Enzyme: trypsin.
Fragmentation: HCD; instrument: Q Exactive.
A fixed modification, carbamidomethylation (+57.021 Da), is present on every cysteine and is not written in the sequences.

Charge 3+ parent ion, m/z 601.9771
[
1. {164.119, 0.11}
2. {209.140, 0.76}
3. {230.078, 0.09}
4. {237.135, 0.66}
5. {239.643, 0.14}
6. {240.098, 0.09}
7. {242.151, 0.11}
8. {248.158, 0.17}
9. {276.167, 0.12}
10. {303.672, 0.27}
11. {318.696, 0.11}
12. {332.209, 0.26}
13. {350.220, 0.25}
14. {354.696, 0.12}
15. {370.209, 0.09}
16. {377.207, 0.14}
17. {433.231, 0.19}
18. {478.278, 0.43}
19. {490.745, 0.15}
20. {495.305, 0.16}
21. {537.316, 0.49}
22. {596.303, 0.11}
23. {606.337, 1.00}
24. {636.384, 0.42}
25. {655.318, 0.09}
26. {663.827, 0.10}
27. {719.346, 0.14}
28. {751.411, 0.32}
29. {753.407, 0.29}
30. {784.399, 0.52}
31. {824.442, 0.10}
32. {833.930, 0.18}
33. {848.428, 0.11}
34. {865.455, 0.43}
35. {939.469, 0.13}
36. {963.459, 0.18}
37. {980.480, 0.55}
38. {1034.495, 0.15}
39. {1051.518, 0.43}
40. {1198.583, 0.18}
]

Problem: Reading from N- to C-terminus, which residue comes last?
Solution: The residue is lysine (K).

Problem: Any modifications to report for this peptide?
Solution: No, none to report.

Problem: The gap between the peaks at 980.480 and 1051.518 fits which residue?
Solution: The peaks are 71.038 apart, matching alanine (A) with residue mass 71.037.

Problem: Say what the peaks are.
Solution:
- y4, 537.316
- y5, 636.384
- y5++, 318.696
- y6, 751.411
- y7, 865.455
- y7++, 433.231
- y8, 980.480
- y8++, 490.745
- y9, 1051.518
- y10, 1198.583
- y11++, 663.827
- y13++, 784.399
- y14++, 833.930
- b2, 237.135
- b3, 350.220
- b4, 478.278
- b4++, 239.643
- b5, 606.337
- b5++, 303.672
- b6, 753.407
- b6++, 377.207
- b7, 824.442
- b8, 939.469
- y7-NH3, 848.428
- y8-NH3, 963.459
- y9-NH3, 1034.495
- y11-NH3++, 655.318
- y12-NH3++, 719.346
- b3-H2O, 332.209
- a2, 209.140
- prec-NH3+++, 596.303
- DN internal, 230.078
- LQ internal, 242.151
- LQQ internal, 370.209

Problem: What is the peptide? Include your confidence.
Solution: HVLQQFADNDVSRFK (confidence 0.99)

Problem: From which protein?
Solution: Peroxisomal multifunctional enzyme type 2 (Hsd17b4, P51660), residues 542 to 556.